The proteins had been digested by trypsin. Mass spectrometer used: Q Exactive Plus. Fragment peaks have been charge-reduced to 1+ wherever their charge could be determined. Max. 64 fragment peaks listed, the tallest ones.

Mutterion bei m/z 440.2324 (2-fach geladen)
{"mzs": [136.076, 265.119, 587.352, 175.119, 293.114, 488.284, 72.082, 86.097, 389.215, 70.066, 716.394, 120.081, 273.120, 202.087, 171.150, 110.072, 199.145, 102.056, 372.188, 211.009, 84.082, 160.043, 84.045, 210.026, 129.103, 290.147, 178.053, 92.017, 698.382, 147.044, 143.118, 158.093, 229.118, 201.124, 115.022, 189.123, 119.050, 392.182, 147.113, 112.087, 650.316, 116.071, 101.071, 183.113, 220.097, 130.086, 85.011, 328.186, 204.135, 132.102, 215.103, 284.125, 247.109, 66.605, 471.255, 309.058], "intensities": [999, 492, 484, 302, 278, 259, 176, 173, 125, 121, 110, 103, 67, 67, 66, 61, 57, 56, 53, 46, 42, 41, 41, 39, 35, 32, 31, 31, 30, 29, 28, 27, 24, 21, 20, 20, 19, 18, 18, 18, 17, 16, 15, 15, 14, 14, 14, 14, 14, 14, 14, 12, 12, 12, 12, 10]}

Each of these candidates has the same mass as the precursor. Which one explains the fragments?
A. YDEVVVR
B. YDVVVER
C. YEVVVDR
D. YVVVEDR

Answer: C

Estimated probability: 0.99
Fragment annotation: 175.119 (y1), 290.147 (y2), 389.215 (y3), 488.284 (y4), 587.352 (y5), 716.394 (y6), 293.114 (b2), 392.182 (b3), 158.093 (y1-NH3), 273.120 (y2-NH3), 372.188 (y3-NH3), 471.255 (y4-NH3), 698.382 (y6-H2O), 265.119 (a2), 171.150 (internal-VV-CO), 199.145 (internal-VV), 201.124 (internal-EV-CO), 215.103 (internal-VD), 229.118 (internal-EV), 328.186 (internal-EVV), 72.082 (imm. V), 84.045 (imm. E-H2O), 102.056 (imm. E), 112.087 (imm. R-NH3), 136.076 (imm. Y)